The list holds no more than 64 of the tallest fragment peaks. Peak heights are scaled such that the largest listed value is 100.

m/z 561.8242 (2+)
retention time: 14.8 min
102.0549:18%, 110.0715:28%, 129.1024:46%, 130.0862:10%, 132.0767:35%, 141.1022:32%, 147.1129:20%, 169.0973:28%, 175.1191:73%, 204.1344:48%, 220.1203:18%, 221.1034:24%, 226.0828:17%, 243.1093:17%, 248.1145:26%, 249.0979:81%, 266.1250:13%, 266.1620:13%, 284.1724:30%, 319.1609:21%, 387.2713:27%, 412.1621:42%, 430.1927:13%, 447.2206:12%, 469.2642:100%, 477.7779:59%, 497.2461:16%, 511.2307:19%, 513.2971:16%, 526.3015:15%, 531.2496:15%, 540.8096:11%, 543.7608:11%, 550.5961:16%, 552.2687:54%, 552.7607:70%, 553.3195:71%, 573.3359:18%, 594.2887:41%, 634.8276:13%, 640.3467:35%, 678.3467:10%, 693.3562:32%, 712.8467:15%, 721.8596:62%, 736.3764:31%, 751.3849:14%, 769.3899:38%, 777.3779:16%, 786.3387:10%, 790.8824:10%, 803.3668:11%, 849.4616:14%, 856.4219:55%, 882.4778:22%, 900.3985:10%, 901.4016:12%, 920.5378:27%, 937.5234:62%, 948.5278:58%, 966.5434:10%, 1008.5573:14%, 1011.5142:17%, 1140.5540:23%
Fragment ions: y1 = 175.12, y3 = 387.27, y5 = 573.34, y8^2 = 477.78, y9^2 = 513.30, b2 = 169.10, b7 = 736.38, b8 = 849.46, b9 = 948.53, y8-NH3 = 937.52, y8-NH3^2 = 469.26, y9-NH3 = 1008.56, a2 = 141.10, a9 = 920.54, Imm-E = 102.05
Best match: PAPQRGEIVR (0.99)
Modifications: none
Calculated mass: 1121.6305 Da
Precursor mass error: +2.9 ppm
Termini: one end was not made by the enzyme
Stretches of unproven order: P3-R5, G6-E7

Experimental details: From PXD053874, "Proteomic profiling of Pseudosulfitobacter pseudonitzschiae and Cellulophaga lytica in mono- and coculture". Organisms in this study: Cellulophaga lytica and Pseudosulfitobacter pseudonitzschiae. Digest: trypsin. These are HCD spectra acquired on Orbitrap Exploris 480.